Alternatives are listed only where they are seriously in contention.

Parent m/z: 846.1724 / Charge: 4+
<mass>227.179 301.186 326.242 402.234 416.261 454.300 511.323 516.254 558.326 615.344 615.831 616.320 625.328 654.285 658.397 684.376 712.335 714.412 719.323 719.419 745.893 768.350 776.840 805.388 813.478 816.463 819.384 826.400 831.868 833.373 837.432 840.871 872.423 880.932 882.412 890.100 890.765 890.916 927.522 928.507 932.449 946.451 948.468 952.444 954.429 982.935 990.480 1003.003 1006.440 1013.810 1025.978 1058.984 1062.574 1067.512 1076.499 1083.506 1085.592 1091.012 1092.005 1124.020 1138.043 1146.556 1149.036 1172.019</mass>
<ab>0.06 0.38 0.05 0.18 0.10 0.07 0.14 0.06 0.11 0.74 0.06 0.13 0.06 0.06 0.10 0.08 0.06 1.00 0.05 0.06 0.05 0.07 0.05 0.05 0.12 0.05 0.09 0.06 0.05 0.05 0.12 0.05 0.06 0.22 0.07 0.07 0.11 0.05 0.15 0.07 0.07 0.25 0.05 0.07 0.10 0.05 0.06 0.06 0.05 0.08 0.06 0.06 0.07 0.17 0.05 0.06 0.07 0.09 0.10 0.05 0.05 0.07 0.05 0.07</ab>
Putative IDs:
- IIVQGFTGSEGTFHASQMIEYGTNVVGGVTPGK, probability 0.99
Modifications: none
Elemental formula: C150H233N39O48S
Calculated mass: 3380.6711 Da
Matched intensity: 60%
Bonds covered: 17 of 32
Precursor neutral mass: 3380.660 Da
Residues whose order the peaks leave open: I1-V3, T7-G8, S9-Q17, G22-T23, G28-V29, P31-K33
Marked peaks: y8 714.41, y7 615.34, y3 301.19, b18^2 946.45, b17^2 880.93, y4 402.23, b20^2 1067.51, y10 927.52, b5 511.32, y13-NH3^2 616.32, y9 813.48, y6 558.33, b6 658.40, y12 1085.59, b4 454.30, b19^2 1003.00, b17-NH3^2 872.42, y13-H2O^2 615.83, b3 326.24, b8 816.46, b21^2 1149.04, y15^2 745.89

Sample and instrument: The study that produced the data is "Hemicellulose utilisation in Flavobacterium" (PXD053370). The sample originates from Flavobacterium sp. F52. Enzyme: trypsin. Acquisition was done on Orbitrap Fusion.